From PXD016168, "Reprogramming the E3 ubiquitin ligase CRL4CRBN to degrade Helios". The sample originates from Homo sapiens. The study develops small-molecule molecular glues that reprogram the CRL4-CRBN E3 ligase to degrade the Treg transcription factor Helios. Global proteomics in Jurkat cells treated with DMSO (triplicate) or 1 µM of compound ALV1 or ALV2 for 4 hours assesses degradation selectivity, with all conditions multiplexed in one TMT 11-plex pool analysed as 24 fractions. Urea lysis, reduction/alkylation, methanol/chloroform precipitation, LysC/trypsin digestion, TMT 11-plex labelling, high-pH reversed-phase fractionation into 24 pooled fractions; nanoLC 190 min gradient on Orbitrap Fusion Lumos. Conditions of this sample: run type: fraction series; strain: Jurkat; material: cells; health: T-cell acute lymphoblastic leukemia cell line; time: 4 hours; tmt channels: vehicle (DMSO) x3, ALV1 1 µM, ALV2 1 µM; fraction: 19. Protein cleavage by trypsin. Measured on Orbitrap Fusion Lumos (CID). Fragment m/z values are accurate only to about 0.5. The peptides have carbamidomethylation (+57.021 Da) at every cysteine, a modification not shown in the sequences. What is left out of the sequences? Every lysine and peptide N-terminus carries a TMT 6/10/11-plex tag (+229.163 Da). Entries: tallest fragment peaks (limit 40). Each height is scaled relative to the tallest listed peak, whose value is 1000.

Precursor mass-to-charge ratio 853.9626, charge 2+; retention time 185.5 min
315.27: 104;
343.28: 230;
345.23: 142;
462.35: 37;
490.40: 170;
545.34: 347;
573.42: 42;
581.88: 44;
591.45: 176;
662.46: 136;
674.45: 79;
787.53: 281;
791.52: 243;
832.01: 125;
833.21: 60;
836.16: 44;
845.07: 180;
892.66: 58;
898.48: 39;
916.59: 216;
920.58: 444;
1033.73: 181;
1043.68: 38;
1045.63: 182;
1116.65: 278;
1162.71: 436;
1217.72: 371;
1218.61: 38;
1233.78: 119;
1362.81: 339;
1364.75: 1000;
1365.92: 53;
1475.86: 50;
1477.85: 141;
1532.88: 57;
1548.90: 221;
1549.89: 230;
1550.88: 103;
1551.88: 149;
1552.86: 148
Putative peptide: IFTAEELEAEIGR (prob. 99%)
PTMs: only the fixed ones; Calculated monoisotopic mass: 1705.9090 Da; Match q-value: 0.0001; Organism: Homo sapiens; Neutral mass: 1705.911 Da; Residues the ladder does not order: none
Fragment matches: 315.27 = a1, 343.28 = b1, 345.23 = y3, 462.35 = a2, 490.40 = b2, 545.34 = y5, 573.42 = b3-H2O, 591.45 = b3, 662.46 = b4, 674.45 = y6, 787.53 = y7, 791.52 = b5, 845.07 = precursor-H2O^2+, 892.66 = a6, 898.48 = y8-H2O, 916.59 = y8, 920.58 = b6, 1033.73 = b7, 1045.63 = y9, 1116.65 = y10, 1162.71 = b8, 1217.72 = y11, 1218.61 = y11 isotope, 1233.78 = b9, 1362.81 = b10, 1364.75 = y12, 1365.92 = y12 isotope, 1475.86 = b11, 1532.88 = b12